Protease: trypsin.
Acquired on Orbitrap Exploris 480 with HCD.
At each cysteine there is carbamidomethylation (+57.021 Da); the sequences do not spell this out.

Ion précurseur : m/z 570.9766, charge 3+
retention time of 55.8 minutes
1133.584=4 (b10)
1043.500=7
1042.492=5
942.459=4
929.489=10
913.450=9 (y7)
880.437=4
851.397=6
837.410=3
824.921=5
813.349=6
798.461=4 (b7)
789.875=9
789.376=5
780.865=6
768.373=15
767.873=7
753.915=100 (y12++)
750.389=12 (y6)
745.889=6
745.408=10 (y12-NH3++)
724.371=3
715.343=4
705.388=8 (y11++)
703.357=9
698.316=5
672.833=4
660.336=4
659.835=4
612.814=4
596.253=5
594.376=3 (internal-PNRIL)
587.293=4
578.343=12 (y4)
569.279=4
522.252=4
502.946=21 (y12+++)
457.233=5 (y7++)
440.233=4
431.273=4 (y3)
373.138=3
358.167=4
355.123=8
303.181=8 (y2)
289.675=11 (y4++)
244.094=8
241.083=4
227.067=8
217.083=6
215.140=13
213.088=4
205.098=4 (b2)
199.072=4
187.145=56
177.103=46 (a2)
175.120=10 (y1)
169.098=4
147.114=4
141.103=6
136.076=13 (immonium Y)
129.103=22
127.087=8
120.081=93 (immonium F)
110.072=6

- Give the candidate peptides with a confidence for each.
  {"GFPNRILYGDFKQR": "confident, 99%"}